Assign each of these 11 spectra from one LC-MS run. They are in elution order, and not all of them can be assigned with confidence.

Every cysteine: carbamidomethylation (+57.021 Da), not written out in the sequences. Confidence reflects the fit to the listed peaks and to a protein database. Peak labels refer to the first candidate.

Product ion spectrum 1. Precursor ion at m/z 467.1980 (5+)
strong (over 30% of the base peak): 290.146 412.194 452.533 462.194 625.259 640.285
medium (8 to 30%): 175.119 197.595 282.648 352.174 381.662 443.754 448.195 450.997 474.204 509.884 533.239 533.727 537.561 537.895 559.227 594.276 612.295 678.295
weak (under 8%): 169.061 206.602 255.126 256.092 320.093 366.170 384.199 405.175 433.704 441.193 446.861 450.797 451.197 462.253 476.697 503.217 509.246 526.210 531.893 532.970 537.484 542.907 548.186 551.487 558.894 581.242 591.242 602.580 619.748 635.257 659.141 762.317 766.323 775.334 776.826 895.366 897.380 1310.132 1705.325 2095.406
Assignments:
175.119 y1
290.146 y2
405.175 y3
462.194 y4
625.259 y5
762.317 y6
381.662 y6^2
474.204 y8^2
678.295 y11^2
452.533 y11^3
509.884 y13^3
558.894 y14^3
602.580 y15^3
169.061 b2-H2O
256.092 b3-H2O
412.194 b4-H2O
206.602 b4-H2O^2
509.246 b5-H2O
255.126 b5-H2O^2
640.285 b6-H2O
776.826 b14-H2O^2
320.093 int M[Oxidation]GD
548.186 int PMM[Oxidation]GD
Leading candidate: EGSRPMM[Oxidation]GDHRDGQHYGDDR (probable); alternatively EGSRPM[Oxidation]MGDHRDGQHYGDDR (unlikely)
The peaks do not settle the modification site.
Mods: oxidation on M7; Theoretical neutral mass: 2330.9505 Da; Intensity explained: 63%; Residues the ladder does not order: E1-P5, G8-D9, H10-D12, G13-Q14

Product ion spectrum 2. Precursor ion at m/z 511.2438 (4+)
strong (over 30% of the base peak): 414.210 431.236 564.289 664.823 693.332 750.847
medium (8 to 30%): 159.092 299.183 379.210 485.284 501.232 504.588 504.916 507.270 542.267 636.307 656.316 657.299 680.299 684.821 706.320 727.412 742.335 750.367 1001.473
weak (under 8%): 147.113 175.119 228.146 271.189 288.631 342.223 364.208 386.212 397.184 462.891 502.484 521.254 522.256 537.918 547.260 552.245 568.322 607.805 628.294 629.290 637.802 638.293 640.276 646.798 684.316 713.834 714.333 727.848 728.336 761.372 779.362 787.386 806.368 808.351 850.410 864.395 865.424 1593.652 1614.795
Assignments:
175.119 y1
379.210 y3
507.270 y4
564.289 y5
750.367 y6
1001.473 y8
501.232 y8^2
607.805 y10^2
636.307 y11^2
664.823 y12^2
693.332 y13^2
750.847 y14^2
629.290 y18^3
228.146 b2
299.183 b3
414.210 b4
542.267 b5
657.299 b6
521.254 b11^2
646.798 b13^2
547.260 y5-NH3
656.316 y12-NH3^2
684.821 y13-NH3^2
742.335 y14-NH3^2
806.368 y15-NH3^2
397.184 b4-NH3
640.276 b6-NH3
637.802 b13-H2O^2
638.293 b13-NH3^2
271.189 a3
386.212 a4
159.092 Imm-W
Leading candidate: RAADQN[Deamidated]GGGGRHNWGQGFR (confident)
Mods: deamidation on N6; Theoretical neutral mass: 2040.9375 Da; Intensity explained: 68%; Residues the ladder does not order: G10-R11, H12-N13, G17-F18

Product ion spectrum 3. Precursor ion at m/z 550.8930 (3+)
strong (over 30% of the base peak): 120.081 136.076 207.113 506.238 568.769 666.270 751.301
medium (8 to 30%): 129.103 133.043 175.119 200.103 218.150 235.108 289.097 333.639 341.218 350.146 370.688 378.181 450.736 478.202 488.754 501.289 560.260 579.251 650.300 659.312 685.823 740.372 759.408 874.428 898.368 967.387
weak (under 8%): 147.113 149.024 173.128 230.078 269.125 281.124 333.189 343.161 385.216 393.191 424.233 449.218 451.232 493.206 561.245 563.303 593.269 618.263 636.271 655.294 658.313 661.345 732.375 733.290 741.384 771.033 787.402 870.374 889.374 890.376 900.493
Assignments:
147.113 y1
218.150 y2
378.181 y3
449.218 y4
506.238 y5
666.270 y6
333.639 y6^2
350.146 b3
478.202 b4
579.251 b5
636.271 b6
751.301 b7
898.368 b8
493.206 b9^2
129.103 y1-H2O
561.245 b5-H2O
281.124 b5-H2O^2
618.263 b6-H2O
733.290 b7-H2O
967.387 b9-H2O
870.374 a8
207.113 int FS-CO
235.108 int FS
289.097 int CGA
120.081 Imm-F
133.043 Imm-C(cam)
Leading candidate: [Gln->pyro-Glu]-QTHQTGDFSCGACAK (confident)
Mods: cyclisation to pyroglutamate on the N-terminus; Theoretical neutral mass: 1649.6562 Da; Intensity explained: 52%; Residues the ladder does not order: Q1-H3

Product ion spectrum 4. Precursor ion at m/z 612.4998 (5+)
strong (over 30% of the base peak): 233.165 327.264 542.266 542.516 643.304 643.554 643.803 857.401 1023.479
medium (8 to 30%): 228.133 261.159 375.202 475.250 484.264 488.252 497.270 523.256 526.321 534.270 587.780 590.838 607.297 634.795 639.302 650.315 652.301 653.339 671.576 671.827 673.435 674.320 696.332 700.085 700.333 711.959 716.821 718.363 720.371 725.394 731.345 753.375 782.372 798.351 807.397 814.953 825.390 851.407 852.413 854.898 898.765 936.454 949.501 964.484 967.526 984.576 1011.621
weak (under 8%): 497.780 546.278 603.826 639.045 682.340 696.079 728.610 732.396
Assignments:
523.256 y8^2
587.780 y9^2
652.301 y10^2
716.821 y11^2
798.351 y12^2
854.898 y13^2
782.372 y18^3
857.401 y20^3
261.159 b2
375.202 b3
643.304 y10-H2O^2
233.165 a2
643.803 y10-H2O^2 M+1
Leading candidate: FLNLPQHERDVIYEEESRHHHSER with an M+1 precursor (probable)
Mods: none; Theoretical neutral mass: 3056.4601 Da; Intensity explained: 35%; Residues the ladder does not order: F1-L2, P5-Q6, H7-V11, S17-R24

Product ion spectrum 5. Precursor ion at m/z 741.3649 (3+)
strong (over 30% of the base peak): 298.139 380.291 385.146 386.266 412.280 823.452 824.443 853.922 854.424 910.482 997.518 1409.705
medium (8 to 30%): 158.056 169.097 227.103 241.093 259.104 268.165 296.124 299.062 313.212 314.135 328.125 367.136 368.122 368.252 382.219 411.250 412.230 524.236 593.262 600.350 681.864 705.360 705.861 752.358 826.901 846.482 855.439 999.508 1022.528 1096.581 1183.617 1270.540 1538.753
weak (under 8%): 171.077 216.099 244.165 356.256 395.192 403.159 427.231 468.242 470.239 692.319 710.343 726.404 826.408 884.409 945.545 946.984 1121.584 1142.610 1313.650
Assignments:
726.404 y6
823.452 y7
412.230 y7^2
910.482 y8
997.518 y9
1096.581 y10
1183.617 y11
1409.705 y13
705.360 y13^2
1538.753 y14
853.922 y16^2
158.056 b1
259.104 b2
403.159 b4
241.093 b2-H2O
328.125 b3-H2O
385.146 b4-H2O
169.097 int PA
227.103 int EP
268.165 int GLP
296.124 int PES-H2O
298.139 int PAE
314.135 int PES
395.192 int PAEP
524.236 int PAEPE
705.861 y13^2 M+1
854.424 y16^2 M+1
Leading candidate: [Carbamyl]-NTSGLPAEPESVSSPPTLHMK (confident)
Mods: carbamylation on the N-terminus; Theoretical neutral mass: 2221.0685 Da; Intensity explained: 59%; Residues the ladder does not order: S3-G4, P6-A7, P9-E10, P16-K21

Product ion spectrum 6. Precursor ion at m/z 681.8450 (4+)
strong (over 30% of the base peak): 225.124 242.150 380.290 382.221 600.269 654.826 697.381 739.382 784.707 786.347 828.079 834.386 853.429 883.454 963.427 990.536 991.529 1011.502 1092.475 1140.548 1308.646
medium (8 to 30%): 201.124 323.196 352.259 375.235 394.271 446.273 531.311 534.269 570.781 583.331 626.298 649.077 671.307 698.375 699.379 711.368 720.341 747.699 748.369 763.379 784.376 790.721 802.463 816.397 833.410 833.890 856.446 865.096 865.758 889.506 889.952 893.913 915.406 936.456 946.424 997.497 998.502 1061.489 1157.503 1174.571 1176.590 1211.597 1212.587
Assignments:
375.235 y3
446.273 y4
583.331 y5
697.381 y6
883.454 y7
1011.502 y8
1140.548 y9
570.781 y9^2
1211.597 y10
1308.646 y11
654.826 y11^2
711.368 y12^2
833.410 y14^2
889.952 y15^2
997.497 y17^2
747.699 y19^3
828.079 y21^3
242.150 b2
225.124 b2-NH3
748.369 b13-NH3^2
Leading candidate: IQLQSCSKLEDLPAEQWNHATVR with an M+1 precursor (probable)
Mods: only the fixed ones; Theoretical neutral mass: 2722.3497 Da; Intensity explained: 40%; Residues the ladder does not order: I1-Q2, L3-Q4, S5-C6, S7-K8, E10-D11, T21-R23

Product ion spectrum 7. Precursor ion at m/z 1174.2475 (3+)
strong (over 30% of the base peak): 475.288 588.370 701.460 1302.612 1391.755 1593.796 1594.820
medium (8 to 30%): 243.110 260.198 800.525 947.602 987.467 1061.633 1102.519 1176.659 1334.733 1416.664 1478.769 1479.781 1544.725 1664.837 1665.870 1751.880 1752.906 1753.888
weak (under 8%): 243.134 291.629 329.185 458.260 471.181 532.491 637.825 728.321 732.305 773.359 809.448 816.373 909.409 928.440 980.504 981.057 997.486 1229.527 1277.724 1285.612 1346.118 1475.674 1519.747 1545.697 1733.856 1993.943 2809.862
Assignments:
260.198 y2
475.288 y4
588.370 y5
701.460 y6
800.525 y7
947.602 y8
1061.633 y9
1176.659 y10
1277.724 y11
1334.733 y12
1391.755 y13
1478.769 y14
1593.796 y15
1664.837 y16
1751.880 y17
1993.943 y19
997.486 y19^2
458.260 y4-NH3
1733.856 y17-H2O
243.110 int NQ
243.134 int LE
471.181 int PSNGD
1479.781 y14 M+1
Leading candidate: PKLESKPSNGDSSSINQSADSGGTDNFVLISQLK (probable)
Mods: none; Theoretical neutral mass: 3519.7329 Da; Intensity explained: 66%; Residues the ladder does not order: P1-I15, N16-Q17, S31-Q32, L33-K34

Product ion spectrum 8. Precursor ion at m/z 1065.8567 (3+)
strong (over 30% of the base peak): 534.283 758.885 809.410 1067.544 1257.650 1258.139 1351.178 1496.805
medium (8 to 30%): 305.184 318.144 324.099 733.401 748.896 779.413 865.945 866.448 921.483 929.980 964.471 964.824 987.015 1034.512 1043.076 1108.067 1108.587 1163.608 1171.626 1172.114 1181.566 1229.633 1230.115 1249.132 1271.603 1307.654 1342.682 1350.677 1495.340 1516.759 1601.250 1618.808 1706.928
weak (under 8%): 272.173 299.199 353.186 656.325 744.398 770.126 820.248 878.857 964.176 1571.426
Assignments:
305.184 y3
733.401 y7
1516.759 y14
758.885 y14^2
809.410 y15^2
865.945 y16^2
929.980 y17^2
1043.076 y19^2
1171.626 y21^2
1257.650 y23^2
1350.677 y25^2
921.483 y17-NH3^2
1249.132 y23-NH3^2
318.144 b3-H2O
Leading candidate: ATYCSVGDQELLQITPQGTRDEISLDSAK (probable)
Mods: only the fixed ones; Theoretical neutral mass: 3194.5401 Da; Intensity explained: 27%; Residues the ladder does not order: A1-C4, S5-V6, G7-D8, Q9-E10, P16-E22, I23-D26, S27-K29

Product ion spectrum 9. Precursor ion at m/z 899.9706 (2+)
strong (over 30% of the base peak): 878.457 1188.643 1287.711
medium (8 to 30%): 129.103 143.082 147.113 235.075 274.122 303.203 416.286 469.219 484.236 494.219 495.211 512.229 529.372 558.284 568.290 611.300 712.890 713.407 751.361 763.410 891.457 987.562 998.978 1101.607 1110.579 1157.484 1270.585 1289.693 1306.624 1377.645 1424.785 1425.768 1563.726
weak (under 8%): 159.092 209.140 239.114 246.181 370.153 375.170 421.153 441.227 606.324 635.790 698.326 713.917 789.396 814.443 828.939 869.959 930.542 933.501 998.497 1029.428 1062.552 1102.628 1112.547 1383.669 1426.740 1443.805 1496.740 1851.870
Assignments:
147.113 y1
246.181 y2
303.203 y3
416.286 y4
529.372 y5
930.542 y8
987.562 y9
1101.607 y10
1188.643 y11
1287.711 y12
1424.785 y13
712.890 y13^2
763.410 y14^2
828.939 y15^2
143.082 b1
274.122 b2
375.170 b3
512.229 b4
611.300 b5
698.326 b6
1029.428 b9
1157.484 b10
1270.585 b11
635.790 b11^2
1383.669 b12
1496.740 b13
129.103 y1-H2O
494.219 b4-H2O
484.236 a4
891.457 parent-NH3^2
239.114 int TH
370.153 int MTH
Leading candidate: [Carbamyl]-VMTHVSNGCQLLLGVK (confident)
Mods: carbamylation on the N-terminus; Theoretical neutral mass: 1797.9230 Da; Intensity explained: 64%; Residues the ladder does not order: none

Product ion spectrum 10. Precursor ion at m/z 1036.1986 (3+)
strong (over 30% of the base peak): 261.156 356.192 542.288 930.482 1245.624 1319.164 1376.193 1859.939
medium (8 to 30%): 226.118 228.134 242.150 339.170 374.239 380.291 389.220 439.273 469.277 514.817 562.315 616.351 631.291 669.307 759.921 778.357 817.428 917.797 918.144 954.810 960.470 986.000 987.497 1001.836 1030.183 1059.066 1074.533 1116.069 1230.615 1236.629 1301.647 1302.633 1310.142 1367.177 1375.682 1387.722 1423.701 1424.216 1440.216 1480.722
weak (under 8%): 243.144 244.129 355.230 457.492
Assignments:
261.156 y2
374.239 y3
514.817 y9^2
759.921 y13^2
817.428 y14^2
1859.939 y16
930.482 y16^2
1245.624 y21^2
1319.164 y22^2
1375.682 y23^2
228.134 b2
356.192 b3
469.277 b4
616.351 b5
1310.142 b22^2
243.144 y2-H2O
244.129 y2-NH3
986.000 y17-NH3^2
1236.629 y21-H2O^2
1367.177 y23-NH3^2
339.170 b3-NH3
1030.183 parent-NH3^3
226.118 int QP
242.150 int LQ
389.220 int QLF
1376.193 y23^2 M+1
Leading candidate: NLQLFMENKQPEDDLFDRLNTGILNK with an M+1 precursor (likely)

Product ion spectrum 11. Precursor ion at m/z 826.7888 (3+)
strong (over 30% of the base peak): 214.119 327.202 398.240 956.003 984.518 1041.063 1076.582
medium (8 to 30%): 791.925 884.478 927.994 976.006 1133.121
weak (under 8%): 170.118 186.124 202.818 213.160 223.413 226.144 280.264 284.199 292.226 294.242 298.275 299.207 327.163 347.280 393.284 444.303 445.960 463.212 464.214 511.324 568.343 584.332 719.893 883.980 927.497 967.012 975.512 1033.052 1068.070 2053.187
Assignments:
444.303 y3
584.332 y10^2
719.893 y13^2
791.925 y15^2
883.980 y17^2
927.497 y18^2
956.003 y19^2
984.518 y20^2
1041.063 y21^2
1076.582 y22^2
1133.121 y23^2
214.119 b2
327.202 b3
398.240 b4
511.324 b5
568.343 b6
975.512 y20-H2O^2
976.006 y20-NH3^2
1068.070 y22-NH3^2
186.124 a2
299.207 a3
213.160 int VL
284.199 int VLA
884.478 y17^2 M+1
927.994 y18^2 M+1
Leading candidate: [Carbamyl]-AVLALGGSLAGSAAEASHLVTDRIR (probable)
Mods: carbamylation on the N-terminus; Theoretical neutral mass: 2477.3350 Da; Intensity explained: 92%; Residues the ladder does not order: A1-V2, L9-A10, G11-S12, A13-E15, A16-D22, R23-R25

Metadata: Taxon: Homo sapiens. The enzyme used for digestion was trypsin. Tandem mass spectra were obtained by HCD.